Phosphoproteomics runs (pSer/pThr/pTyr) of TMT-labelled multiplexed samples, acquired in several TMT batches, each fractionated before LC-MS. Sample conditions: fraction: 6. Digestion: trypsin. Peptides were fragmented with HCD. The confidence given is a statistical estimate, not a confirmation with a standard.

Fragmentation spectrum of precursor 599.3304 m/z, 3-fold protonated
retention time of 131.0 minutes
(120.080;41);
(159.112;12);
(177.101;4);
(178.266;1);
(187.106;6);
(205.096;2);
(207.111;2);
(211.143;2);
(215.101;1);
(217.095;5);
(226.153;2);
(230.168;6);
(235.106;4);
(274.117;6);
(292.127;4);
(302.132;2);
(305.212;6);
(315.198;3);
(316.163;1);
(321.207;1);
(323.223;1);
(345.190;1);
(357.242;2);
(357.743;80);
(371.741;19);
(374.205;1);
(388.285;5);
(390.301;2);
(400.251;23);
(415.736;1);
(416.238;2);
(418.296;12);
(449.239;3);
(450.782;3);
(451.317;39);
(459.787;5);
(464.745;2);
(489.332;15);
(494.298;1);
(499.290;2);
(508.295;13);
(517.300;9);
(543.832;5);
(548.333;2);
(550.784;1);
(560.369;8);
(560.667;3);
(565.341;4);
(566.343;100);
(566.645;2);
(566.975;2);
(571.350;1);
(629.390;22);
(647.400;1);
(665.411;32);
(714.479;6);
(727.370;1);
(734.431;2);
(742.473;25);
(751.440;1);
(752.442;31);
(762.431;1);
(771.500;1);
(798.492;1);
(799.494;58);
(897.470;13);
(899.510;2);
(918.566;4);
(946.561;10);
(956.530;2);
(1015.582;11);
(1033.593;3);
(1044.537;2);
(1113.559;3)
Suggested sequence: [+304.2071]-LAAS[+79.9663]LGFSVDK[+304.2071]
Probability: 0.99
Molecular formula: C66[13C]14H133N14[15N]4O25P; Theoretical neutral mass: 1794.9778 Da; Mass error: -4.7 ppm; Explained intensity: 67%; Bonds covered: 10 of 10
Assigned peaks: 120.080: immonium F, 159.112: internal SV-CO, 177.101: internal GF-CO, 187.106: internal SV, 205.096: internal GF, 207.111: internal FS-CO, 215.101: internal VD, 217.095: internal FS-H2O, 235.106: internal FS, 274.117: internal GFS-H2O, 292.127: internal GFS, 302.132: internal SVD, 305.212: tag ion, 390.301: a_1, 418.296: b_1, 451.317: y_1, 489.332: b_2, 548.333: y_2-H2O, 560.369: b_3, 566.343: y_2, 629.390: b_4-H3PO4, 647.400: y_3-H2O, 665.411: y_3, 727.370: b_4, 734.431: y_4-H2O, 742.473: b_5-H3PO4, 752.442: y_4, 799.494: b_6-H3PO4, 897.470: b_6, 899.510: y_5, 946.561: b_7-H3PO4, 956.530: y_6, 1033.593: b_8-H3PO4, 1044.537: b_7, 1113.559: b_8-H2O